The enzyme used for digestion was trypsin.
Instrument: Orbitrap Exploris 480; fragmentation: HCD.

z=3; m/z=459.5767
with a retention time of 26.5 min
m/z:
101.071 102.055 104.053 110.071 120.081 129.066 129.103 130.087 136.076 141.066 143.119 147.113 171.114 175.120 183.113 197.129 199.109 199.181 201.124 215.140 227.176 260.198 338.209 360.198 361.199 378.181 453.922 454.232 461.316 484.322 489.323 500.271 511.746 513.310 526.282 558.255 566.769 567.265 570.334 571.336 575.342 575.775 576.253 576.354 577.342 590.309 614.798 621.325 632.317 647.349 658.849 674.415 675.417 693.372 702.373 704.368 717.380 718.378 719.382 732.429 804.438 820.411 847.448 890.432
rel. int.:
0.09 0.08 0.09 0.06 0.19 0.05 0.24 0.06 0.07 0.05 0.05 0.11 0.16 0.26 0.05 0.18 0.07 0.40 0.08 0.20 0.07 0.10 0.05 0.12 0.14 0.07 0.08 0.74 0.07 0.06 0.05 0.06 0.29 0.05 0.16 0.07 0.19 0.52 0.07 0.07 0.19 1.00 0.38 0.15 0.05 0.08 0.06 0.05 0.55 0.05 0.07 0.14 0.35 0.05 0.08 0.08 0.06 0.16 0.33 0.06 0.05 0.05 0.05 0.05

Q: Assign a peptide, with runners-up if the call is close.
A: LLQDGEGFWRR
Confidence: 0.99

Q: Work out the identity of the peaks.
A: 175.120 is y1+; 361.199 is y5++; 454.232 is y7++; 511.746 is y8++; 575.775 is y9++; 632.317 is y10++; 227.176 is b2+; 500.271 is y3-NH3+; 647.349 is y4-NH3+; 704.368 is y5-NH3+; 890.432 is y7-NH3+; 566.769 is y9-H2O++; 567.265 is y9-NH3++; 338.209 is b3-NH3+; 199.181 is a2+; 101.071 is imm(Q); 102.055 is imm(E); 120.081 is imm(F)

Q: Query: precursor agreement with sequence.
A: Calculation gives m/z 459.5738, hence an error of +6.2 ppm.

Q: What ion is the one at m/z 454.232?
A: The peak at m/z 454.232 is assigned to y7++, which represents the last 7 residues (GEGFWRR), charge 2+.

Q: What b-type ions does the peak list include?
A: b2.

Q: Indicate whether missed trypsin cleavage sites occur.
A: The enzyme failed to cut after R10, giving a count of 1.